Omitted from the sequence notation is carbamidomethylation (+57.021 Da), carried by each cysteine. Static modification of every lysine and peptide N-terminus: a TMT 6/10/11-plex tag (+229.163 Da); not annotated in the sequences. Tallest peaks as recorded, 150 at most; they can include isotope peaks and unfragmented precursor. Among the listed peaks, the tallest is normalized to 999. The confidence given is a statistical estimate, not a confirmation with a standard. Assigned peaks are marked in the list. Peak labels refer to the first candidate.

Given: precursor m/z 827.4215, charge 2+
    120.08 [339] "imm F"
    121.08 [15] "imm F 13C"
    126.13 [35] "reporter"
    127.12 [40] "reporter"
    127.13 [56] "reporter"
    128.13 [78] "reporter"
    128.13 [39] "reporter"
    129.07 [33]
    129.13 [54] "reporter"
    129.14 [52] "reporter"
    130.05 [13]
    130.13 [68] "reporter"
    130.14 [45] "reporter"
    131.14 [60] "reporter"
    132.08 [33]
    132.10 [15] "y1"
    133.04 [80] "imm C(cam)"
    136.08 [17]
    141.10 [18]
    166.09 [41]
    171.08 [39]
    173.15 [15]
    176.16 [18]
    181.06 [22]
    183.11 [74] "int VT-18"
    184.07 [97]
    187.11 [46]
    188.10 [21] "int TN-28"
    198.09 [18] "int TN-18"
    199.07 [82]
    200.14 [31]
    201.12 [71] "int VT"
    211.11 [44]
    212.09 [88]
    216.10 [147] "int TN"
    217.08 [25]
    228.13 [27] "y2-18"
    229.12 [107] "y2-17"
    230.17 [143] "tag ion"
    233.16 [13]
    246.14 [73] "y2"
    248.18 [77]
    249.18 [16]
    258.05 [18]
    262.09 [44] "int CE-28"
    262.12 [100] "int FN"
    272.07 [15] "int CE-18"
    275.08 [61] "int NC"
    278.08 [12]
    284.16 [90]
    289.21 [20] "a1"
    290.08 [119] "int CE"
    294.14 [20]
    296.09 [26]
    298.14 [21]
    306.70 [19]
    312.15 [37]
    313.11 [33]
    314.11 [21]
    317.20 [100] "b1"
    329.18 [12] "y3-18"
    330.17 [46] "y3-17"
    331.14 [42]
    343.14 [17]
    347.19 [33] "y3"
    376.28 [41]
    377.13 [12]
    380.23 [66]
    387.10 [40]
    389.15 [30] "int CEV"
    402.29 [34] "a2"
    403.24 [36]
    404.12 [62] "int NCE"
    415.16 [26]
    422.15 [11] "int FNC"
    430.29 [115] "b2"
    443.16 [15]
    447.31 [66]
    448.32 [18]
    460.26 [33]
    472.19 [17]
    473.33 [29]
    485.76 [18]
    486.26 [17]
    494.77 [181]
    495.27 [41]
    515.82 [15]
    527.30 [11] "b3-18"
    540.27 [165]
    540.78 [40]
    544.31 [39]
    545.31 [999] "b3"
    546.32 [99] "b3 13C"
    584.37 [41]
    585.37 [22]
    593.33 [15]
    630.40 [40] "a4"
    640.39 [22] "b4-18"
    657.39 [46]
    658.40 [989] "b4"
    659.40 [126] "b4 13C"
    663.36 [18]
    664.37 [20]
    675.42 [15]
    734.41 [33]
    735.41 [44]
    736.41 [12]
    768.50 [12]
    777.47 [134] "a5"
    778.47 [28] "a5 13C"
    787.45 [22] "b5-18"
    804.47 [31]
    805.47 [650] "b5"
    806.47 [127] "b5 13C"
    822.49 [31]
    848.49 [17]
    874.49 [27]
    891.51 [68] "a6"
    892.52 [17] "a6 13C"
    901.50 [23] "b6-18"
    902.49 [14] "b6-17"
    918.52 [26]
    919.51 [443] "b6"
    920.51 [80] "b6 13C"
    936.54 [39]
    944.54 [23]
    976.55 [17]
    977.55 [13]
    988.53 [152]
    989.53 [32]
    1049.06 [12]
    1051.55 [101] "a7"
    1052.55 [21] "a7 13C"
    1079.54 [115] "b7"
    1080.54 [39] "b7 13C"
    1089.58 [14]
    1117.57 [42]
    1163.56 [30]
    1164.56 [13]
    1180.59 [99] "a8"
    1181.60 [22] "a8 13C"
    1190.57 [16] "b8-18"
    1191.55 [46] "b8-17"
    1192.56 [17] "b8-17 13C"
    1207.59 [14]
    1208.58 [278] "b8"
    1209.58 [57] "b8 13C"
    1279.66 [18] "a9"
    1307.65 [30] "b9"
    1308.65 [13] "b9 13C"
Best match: SLDLFNCEVTNL (99%)
Chemical formula: C69[13C]4H117N16[15N]O24S
Theoretical neutral mass: 1652.8283 Da
Intensity explained: 72%
Bonds covered: 11 of 11
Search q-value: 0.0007
Cleavage: one end was not made by the enzyme
Residues whose order the peaks leave open: none

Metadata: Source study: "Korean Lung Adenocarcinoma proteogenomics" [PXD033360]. Sample source (organism): Homo sapiens. Recorded for this sample: material: lung tissue; clinical group: never-smoker lung adenocarcinoma without EGFR or ALK alteration; extract: tryptic peptides, high-pH reversed-phase fraction, global proteome; fraction: 19. Protein digestion was performed with trypsin. Note that the data were acquired on Q Exactive with HCD fragmentation.